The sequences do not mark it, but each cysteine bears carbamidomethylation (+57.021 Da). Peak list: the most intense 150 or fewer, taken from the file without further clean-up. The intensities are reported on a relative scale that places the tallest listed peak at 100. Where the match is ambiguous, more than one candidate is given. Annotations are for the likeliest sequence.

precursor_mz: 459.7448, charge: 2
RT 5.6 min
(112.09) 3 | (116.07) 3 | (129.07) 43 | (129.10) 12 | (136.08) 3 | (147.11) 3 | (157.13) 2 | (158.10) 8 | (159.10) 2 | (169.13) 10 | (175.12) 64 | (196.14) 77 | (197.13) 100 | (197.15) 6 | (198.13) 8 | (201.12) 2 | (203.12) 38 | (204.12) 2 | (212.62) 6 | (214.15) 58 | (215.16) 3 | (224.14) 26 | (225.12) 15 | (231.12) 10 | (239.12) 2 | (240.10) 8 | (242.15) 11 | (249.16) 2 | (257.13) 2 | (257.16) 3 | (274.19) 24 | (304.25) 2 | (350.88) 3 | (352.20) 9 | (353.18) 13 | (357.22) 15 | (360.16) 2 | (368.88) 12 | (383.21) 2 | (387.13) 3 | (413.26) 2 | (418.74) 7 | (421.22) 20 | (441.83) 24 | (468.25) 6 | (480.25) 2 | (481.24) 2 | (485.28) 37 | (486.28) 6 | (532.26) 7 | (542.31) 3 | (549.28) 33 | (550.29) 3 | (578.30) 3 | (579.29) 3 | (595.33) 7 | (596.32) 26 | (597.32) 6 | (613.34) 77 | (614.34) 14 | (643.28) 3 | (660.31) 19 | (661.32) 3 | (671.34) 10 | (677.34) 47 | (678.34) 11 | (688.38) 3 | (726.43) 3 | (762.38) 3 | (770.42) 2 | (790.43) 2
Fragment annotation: 175.12 y1, 274.19 y2, 421.22 y3, 549.28 y4, 677.34 y5, 790.43 y6, 242.15 b2, 257.16 y2-NH3, 357.22 y3-CH4SO, 485.28 y4-CH4SO, 532.26 y4-NH3, 613.34 y5-CH4SO, 660.31 y5-NH3, 726.43 y6-CH4SO, 224.14 b2-H2O, 225.12 b2-NH3, 352.20 b3-H2O, 353.18 b3-NH3, 480.25 b4-H2O, 481.24 b4-NH3, 214.15 a2, 112.09 imm(R-NH3), 215.16 a2 isotope, 486.28 y4-CH4SO isotope, 550.29 y4 isotope, 614.34 y5-CH4SO isotope, 661.32 y5-NH3 isotope, 678.34 y5 isotope
Putative peptide: QIQQM(ox)VR
Probability: 99%
Modifications: oxidation on M5
Molecular formula: C37H67N13O12S
Error: -0.3 ppm
Matched intensity: 52%
Observed mass: 917.475 Da

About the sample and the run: Digestion of the proteins employed trypsin. Instrument | Q Exactive.